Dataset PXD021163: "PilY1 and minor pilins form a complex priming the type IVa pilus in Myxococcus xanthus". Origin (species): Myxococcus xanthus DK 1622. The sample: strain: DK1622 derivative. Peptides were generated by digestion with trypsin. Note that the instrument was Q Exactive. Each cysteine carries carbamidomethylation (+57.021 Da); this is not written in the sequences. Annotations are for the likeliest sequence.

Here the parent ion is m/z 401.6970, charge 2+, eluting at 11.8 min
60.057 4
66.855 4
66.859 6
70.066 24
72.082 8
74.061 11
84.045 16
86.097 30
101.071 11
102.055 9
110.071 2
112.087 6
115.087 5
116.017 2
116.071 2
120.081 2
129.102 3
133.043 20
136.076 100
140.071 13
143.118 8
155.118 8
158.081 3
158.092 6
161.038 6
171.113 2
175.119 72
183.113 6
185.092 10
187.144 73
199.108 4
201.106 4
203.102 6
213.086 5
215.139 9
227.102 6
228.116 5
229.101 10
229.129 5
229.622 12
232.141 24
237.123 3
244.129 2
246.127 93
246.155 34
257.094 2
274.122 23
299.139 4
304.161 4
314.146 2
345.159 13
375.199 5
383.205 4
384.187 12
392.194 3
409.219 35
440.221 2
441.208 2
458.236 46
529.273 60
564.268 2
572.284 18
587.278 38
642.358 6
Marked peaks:
175.119 y(1) +R
232.141 y(2) +G
458.236 y(4) +PE
229.622 y(4)(2+)
529.273 y(5) +A
642.358 y(6) +L
274.122 b(2) +CL
345.159 b(3) +A
158.092 y(1)-NH3
440.221 y(4)-H2O
441.208 y(4)-NH3
133.043 a(1)
246.127 a(2)
199.108 internal PE-CO
227.102 internal PE
70.066 Imm-P
84.045 Imm-E-H2O
86.097 Imm-L/I
102.055 Imm-E
112.087 Imm-R-NH3
Best hit: CLAPEGR, probability 99%
Chemical formula: C32H55N11O11S | Error: -1.1 ppm | Intensity explained: 49% | Cleavages seen: 5 of 6 | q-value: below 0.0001 | From protein: Oxidoreductase, zinc-binding dehydrogenase family (MXAN_6107, Q1CZD1) | Protein positions: 225-231 | Protein's organism: Myxococcus xanthus